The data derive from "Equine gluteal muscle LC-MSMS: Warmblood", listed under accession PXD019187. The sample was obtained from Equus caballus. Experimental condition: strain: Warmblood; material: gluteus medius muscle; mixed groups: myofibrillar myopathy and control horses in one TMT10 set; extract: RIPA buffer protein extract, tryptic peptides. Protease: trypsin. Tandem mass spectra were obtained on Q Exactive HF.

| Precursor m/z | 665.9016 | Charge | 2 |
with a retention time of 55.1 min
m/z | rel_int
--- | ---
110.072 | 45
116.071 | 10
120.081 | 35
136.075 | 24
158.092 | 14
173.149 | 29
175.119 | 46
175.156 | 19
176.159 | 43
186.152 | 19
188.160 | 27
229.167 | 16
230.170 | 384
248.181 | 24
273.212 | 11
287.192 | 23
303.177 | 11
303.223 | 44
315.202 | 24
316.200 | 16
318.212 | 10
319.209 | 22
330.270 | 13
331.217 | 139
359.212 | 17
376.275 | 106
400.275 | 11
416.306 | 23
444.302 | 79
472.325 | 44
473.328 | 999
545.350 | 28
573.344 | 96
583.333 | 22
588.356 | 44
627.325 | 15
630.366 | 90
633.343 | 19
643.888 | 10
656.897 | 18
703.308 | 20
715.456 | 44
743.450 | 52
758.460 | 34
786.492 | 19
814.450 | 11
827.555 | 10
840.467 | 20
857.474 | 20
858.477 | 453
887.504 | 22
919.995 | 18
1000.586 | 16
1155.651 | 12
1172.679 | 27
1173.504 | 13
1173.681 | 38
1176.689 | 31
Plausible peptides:
1. [TMT6plex]-TLEGIDPK[TMT6plex], 99%
Share of listed intensity explained: 76%
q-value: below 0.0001
Measured neutral mass: 1329.789 Da
Order taken from the database: none
Assignments:
whole tag: 230.170
a1+: 303.223
b1+: 331.217
y1+: 376.275
a2+: 416.306
b2+: 444.302
y2+: 473.328
a3+: 545.350
b3+: 573.344
y3+: 588.356
b4+: 630.366
precursor-H2O++: 656.897
a5+: 715.456
b5+: 743.450
y5+: 758.460
b6-H2O+: 840.467
b6+: 858.477
y6+: 887.504
y7+: 1000.586